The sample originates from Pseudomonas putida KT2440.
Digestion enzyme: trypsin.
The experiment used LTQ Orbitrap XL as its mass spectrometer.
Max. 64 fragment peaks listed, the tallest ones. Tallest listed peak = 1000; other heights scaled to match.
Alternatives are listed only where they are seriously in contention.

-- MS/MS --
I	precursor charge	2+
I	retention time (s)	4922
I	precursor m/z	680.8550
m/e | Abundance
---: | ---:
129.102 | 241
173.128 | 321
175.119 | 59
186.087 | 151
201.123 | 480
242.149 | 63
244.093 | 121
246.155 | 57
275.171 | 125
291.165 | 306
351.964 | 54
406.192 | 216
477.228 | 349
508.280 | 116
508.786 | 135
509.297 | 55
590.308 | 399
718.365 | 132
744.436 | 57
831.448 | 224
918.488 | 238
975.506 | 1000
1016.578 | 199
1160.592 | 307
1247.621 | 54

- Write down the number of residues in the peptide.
  14 residues in total.

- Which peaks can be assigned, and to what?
  129.102 y1-18; 173.128 a2; 186.087 internal GQ; 201.123 b2; 242.149 internal LQ; 244.093 internal ADG; 291.165 y3; 406.192 y4; 477.228 y5; 590.308 y6; 718.365 y7; 831.448 y8; 918.488 y9; 975.506 y10; 1160.592 y12; 1247.621 y13

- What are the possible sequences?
  - LSGQGSLQLADGSK: 0.99

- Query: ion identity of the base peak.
  The identity of the m/z 975.506 peak is y10: the last 10 residues (GSLQLADGSK), charge 1+.

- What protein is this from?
  MORN domain protein (PP_0551, Q88QE3), residues 314 to 327.

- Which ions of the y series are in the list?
  y3, y4, y5, y6, y7, y8, y9, y10, y12 and y13.

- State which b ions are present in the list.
  b2.